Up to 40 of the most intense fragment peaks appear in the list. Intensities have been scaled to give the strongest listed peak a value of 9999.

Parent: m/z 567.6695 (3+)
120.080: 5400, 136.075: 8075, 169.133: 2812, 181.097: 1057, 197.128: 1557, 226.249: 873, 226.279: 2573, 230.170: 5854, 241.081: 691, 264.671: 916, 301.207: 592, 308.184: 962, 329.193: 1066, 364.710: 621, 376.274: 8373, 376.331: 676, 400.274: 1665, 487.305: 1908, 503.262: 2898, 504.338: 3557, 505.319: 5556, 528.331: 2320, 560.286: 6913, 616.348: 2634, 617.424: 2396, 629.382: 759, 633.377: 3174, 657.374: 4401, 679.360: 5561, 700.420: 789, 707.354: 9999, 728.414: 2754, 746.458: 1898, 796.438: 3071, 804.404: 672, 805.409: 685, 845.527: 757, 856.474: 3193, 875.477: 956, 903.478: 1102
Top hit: (+229.16)-GIQEAQVELQK(+229.16) 99%
PTMs: a TMT 6/10/11-plex tag on the N-terminus and a TMT 6/10/11-plex tag on K11
Molecular formula: C69[13C]8H131N17[15N]2O23
Calculated monoisotopic mass: 1699.9874 Da
Precursor mass error: -0.4 ppm
Share of listed intensity explained: 36%
Bond coverage: 9 of 10
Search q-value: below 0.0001
Protein: Pyridoxal-dependent decarboxylase domain-containing protein 1 (PDXDC1, Q6P996)
Assigned peaks: {"230.170": "cleaved tag", "376.274": "y(1)", "400.274": "b(2)", "487.305": "y(6)^2", "504.338": "y(2)", "528.331": "b(3)", "617.424": "y(3)", "629.382": "a(4)", "657.374": "b(4)", "700.420": "a(5)", "728.414": "b(5)", "746.458": "y(4)", "845.527": "y(5)", "856.474": "b(6)"}

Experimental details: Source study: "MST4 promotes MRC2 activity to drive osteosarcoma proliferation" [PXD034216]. The sample originates from Homo sapiens. The peptides come from proteins digested with trypsin. Fragmentation by HCD; spectra measured on Orbitrap Fusion.